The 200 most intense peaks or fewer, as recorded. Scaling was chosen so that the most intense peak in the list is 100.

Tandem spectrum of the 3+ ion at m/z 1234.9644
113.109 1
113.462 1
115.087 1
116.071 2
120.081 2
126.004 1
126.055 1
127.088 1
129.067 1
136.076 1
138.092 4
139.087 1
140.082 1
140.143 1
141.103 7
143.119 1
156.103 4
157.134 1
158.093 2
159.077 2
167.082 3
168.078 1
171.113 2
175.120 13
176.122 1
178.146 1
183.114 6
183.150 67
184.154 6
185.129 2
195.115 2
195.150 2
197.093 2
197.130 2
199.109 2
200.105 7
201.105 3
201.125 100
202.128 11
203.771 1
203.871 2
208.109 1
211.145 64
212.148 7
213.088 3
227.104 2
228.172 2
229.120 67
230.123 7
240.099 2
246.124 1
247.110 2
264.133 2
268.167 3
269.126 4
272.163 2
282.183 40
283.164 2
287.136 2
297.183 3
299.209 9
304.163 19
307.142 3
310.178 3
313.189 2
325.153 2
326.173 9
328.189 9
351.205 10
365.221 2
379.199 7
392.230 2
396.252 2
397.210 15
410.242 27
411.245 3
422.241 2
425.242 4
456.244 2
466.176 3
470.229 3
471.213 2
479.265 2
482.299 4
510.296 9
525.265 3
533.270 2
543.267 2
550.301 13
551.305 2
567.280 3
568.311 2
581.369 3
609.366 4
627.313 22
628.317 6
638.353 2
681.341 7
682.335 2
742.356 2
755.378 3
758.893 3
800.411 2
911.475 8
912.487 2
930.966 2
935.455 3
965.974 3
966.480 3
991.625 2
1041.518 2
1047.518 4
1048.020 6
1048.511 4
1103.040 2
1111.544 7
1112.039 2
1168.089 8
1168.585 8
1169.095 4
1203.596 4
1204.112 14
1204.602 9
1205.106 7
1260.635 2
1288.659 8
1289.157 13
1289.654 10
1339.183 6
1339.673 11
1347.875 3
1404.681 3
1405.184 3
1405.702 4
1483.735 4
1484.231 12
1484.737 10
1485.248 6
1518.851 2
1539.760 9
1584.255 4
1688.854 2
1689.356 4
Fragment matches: [(175.120, "y1 +R"), (304.163, "y2 +E"), (627.313, "y5 +PPE"), (911.475, "y8 +GAR"), (456.244, "y8++"), (1111.544, "y10 +AE"), (965.974, "y18++"), (1047.518, "y19++ +Y"), (1168.089, "y21++ +IQ"), (1203.596, "y22++ +A"), (1288.659, "y24++ +GL"), (1339.183, "y25++ +T"), (1483.735, "y28++ +GTM"), (229.120, "b2 +DL"), (328.189, "b3 +V"), (425.242, "b4 +P"), (609.366, "b6 +LA"), (158.093, "y1-NH3"), (287.136, "y2-NH3"), (1103.040, "y20-NH3++"), (310.178, "b3-H2O"), (201.125, "a2"), (581.369, "a6"), (272.163, "internal TGL"), (282.183, "internal PLA"), (313.189, "internal LAQ"), (410.242, "internal PLAQ"), (568.311, "internal PLAQGT"), (120.081, "Imm-F"), (136.076, "Imm-Y"), (176.122, "y1 isotope"), (202.128, "a2 isotope"), (230.123, "b2 isotope"), (411.245, "internal PLAQ isotope"), (628.317, "y5 isotope"), (912.487, "y8 isotope"), (966.480, "y18++ isotope"), (1048.020, "y19++ isotope"), (1168.585, "y21++ isotope"), (1169.095, "y21++ 2nd isotope"), (1289.157, "y24++ isotope"), (1289.654, "y24++ 2nd isotope"), (1339.673, "y25++ isotope"), (1484.231, "y28++ isotope"), (1484.737, "y28++ 2nd isotope"), (1485.248, "y28++ 3rd isotope")]
Best hit: DLVPLAQGTMTGLAIQYAMNVAFSVAEGARPPEER
Conf.: confident, 99%
Other candidates: none
Modified residues: none
Precursor mass error: +4.5 ppm
Protein match: Matrilin-4 (MATN4, O95460)
Residues: 103-137
Taxon: Homo sapiens
Order taken from the database: D1-L2, L5-A6, G8-M10, G12-L13, I15-Q16, A18-V25, A26-E27, G28-R30, P31-E33

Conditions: This one is from Homo sapiens. Enzyme used for proteolysis: trypsin. The fragments were produced by HCD.